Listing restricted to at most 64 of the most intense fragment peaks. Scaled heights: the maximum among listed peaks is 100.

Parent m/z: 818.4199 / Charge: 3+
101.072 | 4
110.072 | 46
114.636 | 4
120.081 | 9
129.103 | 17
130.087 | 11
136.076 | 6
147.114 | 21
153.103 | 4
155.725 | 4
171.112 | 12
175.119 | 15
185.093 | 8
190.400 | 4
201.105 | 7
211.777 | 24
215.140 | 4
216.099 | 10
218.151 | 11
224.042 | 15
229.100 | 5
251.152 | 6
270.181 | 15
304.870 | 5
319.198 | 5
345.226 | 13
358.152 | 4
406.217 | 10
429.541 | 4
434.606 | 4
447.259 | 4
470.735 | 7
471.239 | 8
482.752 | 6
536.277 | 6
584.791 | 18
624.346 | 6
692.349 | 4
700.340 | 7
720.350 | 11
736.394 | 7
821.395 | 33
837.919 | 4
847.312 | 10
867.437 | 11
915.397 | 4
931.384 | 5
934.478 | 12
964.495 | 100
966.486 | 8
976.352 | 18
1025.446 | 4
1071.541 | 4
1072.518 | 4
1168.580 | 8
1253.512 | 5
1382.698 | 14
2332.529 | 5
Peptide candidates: {"RQFHIEEIDLTHLTGSEQTAK": "very strong"}
Elemental formula: C106H169N31O36
Bonds covered: 11 of 20
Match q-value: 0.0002
Species: Bacillus subtilis
Order not fixed by the main ion series: R1-E6, I8-D9, L10-T11, G15-E17
Annotated peaks: immonium H (110.072), y8 (821.395), y1 (147.114), b9²⁺ (584.791), y1-H2O (129.103), b11 (1382.698), y9 (934.478), b14²⁺ (867.437), y7 (720.350), y2 (218.151), y1-NH3 (130.087), b6²⁺ (406.217), immonium F (120.081), b9 (1168.580), b7²⁺+i (471.239), b7²⁺ (470.735), y10²⁺ (536.277), y3 (319.198), immonium Q (101.072), y10 (1071.541), y13-NH3²⁺ (692.349), y4 (447.259)

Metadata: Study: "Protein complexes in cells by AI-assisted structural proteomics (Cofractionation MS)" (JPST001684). The sample originates from Bacillus subtilis subsp. subtilis str. 168. Digest: trypsin. Measurements were performed with Q Exactive as the instrument.